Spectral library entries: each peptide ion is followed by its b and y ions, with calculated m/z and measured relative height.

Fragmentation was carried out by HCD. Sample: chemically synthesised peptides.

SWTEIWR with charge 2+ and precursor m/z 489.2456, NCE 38
704.373/100 = y5+
175.119/37 = y1+
474.282/33 = y3+
603.325/26 = y4+
274.119/22 = b2+
361.198/15 = y2+

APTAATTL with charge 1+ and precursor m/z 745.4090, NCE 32
341.182/100 = b4+
270.145/61 = b3+
412.219/59 = b5+
513.267/23 = b6+
169.097/18 = b2+
233.150/10 = y2+
614.314/10 = b7+
674.372/8 = y7+
334.197/5 = y3+

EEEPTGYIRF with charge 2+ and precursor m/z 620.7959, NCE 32
853.457/100 = y7+
655.356/45 = y5+
427.232/39 = y7++
756.404/36 = y6+
259.092/24 = b2+
435.271/19 = y3+
982.499/16 = y8+
322.187/14 = y2+
598.335/12 = y4+
388.135/4 = b3+
166.086/2 = y1+
378.706/2 = y6++

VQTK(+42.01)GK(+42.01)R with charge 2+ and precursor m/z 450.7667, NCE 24
673.399/100 = y5+
228.134/48 = b2+
402.246/23 = y3+
572.352/17 = y4+
401.233/16 = y6++
337.203/14 = y5++
329.182/5 = b3+
175.119/4 = y1+
801.458/3 = y6+
286.679/2 = y4++
345.224/2 = y2+
499.287/2 = b4+